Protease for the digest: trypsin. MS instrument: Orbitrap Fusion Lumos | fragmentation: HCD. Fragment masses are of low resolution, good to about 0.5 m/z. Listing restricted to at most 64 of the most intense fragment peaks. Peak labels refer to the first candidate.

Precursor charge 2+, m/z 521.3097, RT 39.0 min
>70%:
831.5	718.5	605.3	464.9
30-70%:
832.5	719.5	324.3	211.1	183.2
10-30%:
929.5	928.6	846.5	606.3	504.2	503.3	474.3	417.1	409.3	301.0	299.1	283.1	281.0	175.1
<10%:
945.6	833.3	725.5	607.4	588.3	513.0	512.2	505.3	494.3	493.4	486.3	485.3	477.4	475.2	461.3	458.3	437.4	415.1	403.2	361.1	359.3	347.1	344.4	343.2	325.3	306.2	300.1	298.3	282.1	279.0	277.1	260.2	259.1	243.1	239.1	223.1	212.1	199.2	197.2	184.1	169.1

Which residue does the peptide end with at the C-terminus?
R, that is, arginine.

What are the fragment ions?
y1 +R at 175.1, y3 +LD at 403.2, y4 +A at 474.3, y5 +M at 605.3, y6 +I at 718.5, y7 +L at 831.5, y8 +P at 928.6, y8++ at 464.9, b2 +LP at 211.1, b3 +L at 324.3, b4 +I at 437.4, y5-NH3 at 588.3, b3-H2O at 306.2, a2 at 183.2, a4 at 409.3, y4 iso1 at 475.2, y5 iso1 at 606.3, y6 iso1 at 719.5, y7 iso1 at 832.5, y8 iso1 at 929.5

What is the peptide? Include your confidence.
  LPLIMALDR, 99%

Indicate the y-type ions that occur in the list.
y1, y3, y4, y5, y6, y7 and y8.

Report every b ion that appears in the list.
b2, b3 and b4.

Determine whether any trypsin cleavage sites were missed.
The peptide contains none.

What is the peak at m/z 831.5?
The peak at m/z 831.5 is the ion y7, which here means the last 7 residues (LIMALDR), charge 1+.